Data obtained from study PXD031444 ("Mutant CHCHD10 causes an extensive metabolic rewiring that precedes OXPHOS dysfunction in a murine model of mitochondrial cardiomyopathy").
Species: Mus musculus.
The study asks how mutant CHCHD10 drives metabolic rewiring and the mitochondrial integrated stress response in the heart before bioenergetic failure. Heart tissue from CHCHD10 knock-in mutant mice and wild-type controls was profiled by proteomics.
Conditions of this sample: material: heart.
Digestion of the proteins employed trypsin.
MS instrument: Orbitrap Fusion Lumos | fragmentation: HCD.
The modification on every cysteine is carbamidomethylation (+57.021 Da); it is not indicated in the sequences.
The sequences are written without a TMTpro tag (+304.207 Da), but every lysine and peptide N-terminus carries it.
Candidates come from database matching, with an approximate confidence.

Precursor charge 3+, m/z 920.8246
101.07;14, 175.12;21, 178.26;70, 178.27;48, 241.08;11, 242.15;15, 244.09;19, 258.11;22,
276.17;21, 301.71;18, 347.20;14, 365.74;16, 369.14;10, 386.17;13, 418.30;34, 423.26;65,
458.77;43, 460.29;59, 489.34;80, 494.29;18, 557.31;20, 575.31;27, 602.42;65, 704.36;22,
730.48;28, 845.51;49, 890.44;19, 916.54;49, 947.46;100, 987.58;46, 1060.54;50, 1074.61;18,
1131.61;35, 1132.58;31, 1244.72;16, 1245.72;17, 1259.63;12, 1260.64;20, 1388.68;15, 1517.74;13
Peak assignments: {"imm Q": 101.07, "y1": 175.12, "int LQ": 242.15, "int QD": 244.09, "int QE": 258.11, "y2": 276.17, "y3": 347.20, "int QEQ": 386.17, "b1": 418.30, "y4": 460.29, "b2": 489.34, "y5": 575.31, "b3": 602.42, "y6": 704.36, "b4": 730.48, "b5": 845.51, "y7": 890.44, "b6": 916.54, "y8": 947.46, "b7": 987.58, "y9": 1060.54, "b8": 1074.61, "b10": 1244.72, "b10 iso1": 1245.72, "y11": 1259.63, "y12": 1388.68}
Shortlist: {"LALQDAASGLQEQAIGWEDLATR": "99%"}
Calculated monoisotopic mass: 2759.4415 Da | Error: +3.8 ppm | Backbone bonds with an ion: 20 of 22 | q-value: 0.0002 | Protein's organism: Mus musculus | Residues the ladder does not order: G9-L10, Q13-A14